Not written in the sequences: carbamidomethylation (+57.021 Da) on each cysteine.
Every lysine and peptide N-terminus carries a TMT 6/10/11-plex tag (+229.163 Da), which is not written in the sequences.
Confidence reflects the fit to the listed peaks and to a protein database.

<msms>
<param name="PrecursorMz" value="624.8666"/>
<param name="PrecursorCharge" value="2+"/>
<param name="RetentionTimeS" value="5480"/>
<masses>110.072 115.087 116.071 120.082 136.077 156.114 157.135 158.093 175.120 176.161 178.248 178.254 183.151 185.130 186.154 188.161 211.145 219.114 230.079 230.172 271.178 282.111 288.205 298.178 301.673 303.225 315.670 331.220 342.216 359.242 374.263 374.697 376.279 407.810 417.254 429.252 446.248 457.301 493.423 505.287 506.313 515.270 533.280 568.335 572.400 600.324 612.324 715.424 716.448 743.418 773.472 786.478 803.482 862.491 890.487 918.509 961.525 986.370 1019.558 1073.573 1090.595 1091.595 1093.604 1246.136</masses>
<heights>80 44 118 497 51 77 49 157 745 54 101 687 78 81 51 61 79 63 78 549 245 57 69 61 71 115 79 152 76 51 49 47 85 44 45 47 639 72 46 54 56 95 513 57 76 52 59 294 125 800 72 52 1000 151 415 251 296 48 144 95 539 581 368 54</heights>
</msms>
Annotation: 120.082 imm. F, 157.135 int(AL-CO), 158.093 y1-NH3, 175.120 y1, 183.151 int(PI-CO), 185.130 int(AL), 211.145 int(PI), 219.114 int(FA), 230.172 tag ion, 271.178 y2-NH3, 288.205 y2, 298.178 int(SPI), 303.225 a1, 331.220 b1, 342.216 y3-NH3, 359.242 y3, 429.252 int(PIFA), 446.248 b2, 505.287 a3, 506.313 y4, 515.270 b3-H2O, 533.280 b3, 612.324 b4-H2O, 715.424 a5, 716.448 y6, 743.418 b5, 803.482 y7, 862.491 a6, 890.487 b6, 918.509 y8, 961.525 b7
Suggested sequence: TDSPIFALR (prob. 99%)
Chemical formula: C54[13C]4H94N13[15N]O16
Monoisotopic mass: 1247.7077 Da
Precursor mass error: +8.8 ppm
Bond coverage: 7 of 8
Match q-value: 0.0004
Organism: Desulfitobacterium hafniense
Neutral mass: 1247.719 Da
Stretches of unproven order: P4-I5

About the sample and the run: The sample was obtained from Desulfitobacterium hafniense DCB-2. Sample details: strain: DCB-2; material: cells; extract: OFF-Gel peptide fraction; fraction: 04. Protein digestion was performed with trypsin. Instrument used: Orbitrap Fusion Lumos. Fragmentation used: HCD.